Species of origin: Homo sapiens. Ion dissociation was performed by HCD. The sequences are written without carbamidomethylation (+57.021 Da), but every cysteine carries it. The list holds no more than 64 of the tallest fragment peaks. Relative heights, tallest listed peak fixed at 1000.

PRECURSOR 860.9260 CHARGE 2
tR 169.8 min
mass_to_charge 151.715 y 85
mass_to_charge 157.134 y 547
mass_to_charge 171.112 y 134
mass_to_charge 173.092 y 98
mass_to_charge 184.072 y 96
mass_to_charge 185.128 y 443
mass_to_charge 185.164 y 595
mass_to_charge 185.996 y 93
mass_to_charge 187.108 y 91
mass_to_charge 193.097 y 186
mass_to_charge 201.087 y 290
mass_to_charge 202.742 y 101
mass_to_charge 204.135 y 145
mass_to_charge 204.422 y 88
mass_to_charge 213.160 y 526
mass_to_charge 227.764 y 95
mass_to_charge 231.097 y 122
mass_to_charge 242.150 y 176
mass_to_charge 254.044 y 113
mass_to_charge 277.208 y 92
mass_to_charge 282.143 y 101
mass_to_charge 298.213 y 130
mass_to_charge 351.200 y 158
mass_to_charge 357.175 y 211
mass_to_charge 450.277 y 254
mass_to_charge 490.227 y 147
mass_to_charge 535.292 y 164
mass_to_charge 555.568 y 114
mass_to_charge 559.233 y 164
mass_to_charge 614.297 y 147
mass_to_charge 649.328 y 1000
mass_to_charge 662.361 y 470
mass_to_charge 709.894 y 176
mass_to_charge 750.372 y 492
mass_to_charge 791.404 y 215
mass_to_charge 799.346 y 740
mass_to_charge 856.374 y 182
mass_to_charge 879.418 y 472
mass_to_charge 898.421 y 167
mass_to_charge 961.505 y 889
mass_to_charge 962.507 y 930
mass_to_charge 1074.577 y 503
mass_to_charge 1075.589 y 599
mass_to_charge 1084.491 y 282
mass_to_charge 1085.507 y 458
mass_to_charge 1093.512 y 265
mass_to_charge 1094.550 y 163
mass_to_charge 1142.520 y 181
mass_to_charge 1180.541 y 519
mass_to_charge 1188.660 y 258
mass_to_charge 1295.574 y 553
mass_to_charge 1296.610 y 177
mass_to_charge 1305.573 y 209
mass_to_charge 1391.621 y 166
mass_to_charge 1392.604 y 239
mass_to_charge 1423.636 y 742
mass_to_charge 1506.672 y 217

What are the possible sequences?
ALLGADSDVETPSNFGK
Probability correct: 0.99

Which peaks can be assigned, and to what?
157.13  a2
185.13  b2
187.11  y2-NH3
204.14  y2
242.15  int(LGA)
298.21  b3
351.20  y3
357.18  int(LGAD)
649.33  y6
750.37  y7
879.42  y8
1093.51  y10
1180.54  y11
1295.57  y12
1423.64  y14